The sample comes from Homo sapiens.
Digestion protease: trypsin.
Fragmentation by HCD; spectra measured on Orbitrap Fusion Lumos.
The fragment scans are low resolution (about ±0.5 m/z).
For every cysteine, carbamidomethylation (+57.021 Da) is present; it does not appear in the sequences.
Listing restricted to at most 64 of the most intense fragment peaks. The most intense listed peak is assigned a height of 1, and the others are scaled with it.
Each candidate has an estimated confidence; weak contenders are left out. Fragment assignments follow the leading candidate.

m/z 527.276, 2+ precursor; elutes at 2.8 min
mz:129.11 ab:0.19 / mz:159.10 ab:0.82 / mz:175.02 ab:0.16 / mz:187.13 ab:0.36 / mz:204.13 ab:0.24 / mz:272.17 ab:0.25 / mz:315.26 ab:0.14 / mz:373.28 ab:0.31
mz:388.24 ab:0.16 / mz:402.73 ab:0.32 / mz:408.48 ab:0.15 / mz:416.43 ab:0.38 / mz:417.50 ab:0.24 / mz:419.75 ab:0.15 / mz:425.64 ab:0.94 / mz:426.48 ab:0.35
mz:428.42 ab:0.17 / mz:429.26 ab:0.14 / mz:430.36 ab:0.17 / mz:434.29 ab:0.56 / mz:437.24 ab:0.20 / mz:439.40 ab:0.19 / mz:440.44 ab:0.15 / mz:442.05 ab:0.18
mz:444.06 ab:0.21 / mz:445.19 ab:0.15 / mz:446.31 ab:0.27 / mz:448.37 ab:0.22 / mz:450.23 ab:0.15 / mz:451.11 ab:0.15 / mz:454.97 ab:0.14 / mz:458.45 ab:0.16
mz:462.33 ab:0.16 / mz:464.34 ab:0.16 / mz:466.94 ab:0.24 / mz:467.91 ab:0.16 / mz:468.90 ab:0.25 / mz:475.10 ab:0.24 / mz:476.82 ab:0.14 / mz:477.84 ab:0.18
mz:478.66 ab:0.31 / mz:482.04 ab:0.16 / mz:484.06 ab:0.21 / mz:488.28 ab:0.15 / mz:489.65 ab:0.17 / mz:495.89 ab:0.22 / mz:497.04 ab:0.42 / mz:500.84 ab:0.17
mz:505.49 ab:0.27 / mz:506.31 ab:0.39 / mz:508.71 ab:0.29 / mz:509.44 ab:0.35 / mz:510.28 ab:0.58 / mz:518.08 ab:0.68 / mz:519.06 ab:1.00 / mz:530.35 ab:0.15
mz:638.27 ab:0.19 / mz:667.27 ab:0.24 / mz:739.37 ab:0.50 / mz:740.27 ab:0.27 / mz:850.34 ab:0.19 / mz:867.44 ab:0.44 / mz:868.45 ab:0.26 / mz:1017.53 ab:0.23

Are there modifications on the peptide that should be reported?
Modifications to report: none.

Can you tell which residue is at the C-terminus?
Arginine, written R.

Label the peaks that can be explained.
y1 +R: 175.02
y2 +P: 272.17
y3 +T: 373.28
y4 +H: 510.28
y5 +Q: 638.27
y6 +T: 739.37
y7 +Q: 867.44
y7^2+: 434.29
y8^2+ +V: 484.06
b2 +SV: 187.13
b3 +Q: 315.26
a2: 159.10
a4: 388.24
precursor-H2O^2+: 518.08
y6 isotope: 740.27
y7 isotope: 868.45

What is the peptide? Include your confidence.
SVQTQHTPR (prob. 99%)